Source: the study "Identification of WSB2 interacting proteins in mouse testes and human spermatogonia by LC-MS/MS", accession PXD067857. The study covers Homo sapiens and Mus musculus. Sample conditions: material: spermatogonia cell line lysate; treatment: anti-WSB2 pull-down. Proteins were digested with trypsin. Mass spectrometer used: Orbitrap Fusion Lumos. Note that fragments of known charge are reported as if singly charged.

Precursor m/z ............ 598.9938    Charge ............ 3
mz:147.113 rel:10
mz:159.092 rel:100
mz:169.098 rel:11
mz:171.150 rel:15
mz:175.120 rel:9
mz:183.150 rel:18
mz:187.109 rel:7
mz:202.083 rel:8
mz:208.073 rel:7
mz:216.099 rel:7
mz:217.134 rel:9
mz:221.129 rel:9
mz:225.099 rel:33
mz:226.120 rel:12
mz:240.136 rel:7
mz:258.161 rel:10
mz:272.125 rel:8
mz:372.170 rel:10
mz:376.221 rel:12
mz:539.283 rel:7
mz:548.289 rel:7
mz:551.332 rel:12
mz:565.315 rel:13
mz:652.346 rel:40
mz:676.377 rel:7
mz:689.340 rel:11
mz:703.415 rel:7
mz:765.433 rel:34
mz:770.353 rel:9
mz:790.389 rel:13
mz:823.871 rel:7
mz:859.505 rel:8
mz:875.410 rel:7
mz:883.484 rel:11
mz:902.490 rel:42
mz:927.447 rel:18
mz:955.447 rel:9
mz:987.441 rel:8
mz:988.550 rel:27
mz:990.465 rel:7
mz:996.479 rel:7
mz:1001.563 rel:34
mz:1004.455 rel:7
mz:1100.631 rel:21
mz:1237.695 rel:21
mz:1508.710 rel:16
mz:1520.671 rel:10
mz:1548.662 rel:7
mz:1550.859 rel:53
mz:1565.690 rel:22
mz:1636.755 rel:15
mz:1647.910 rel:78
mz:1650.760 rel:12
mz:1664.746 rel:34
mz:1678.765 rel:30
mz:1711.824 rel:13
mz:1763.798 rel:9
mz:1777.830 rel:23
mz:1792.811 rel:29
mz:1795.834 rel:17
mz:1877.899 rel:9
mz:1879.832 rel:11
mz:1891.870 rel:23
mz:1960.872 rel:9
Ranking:
* FPAEIHVVHLSTAFAR: high
Mods: none
Formula: C84H127N23O21
Share of listed intensity explained: 32%
Bonds covered: 10 of 15
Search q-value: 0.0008
Residues the ladder does not order: A3-I5, T12-A15
Ions assigned: 175.120 is y1; 217.134 is a2; 548.289 is y5-NH3; 565.315 is y5; 652.346 is y6; 765.433 is y7; 902.490 is y8; 1001.563 is y9; 1100.631 is y10; 1237.695 is y11; 1550.859 is y14; 1647.910 is y15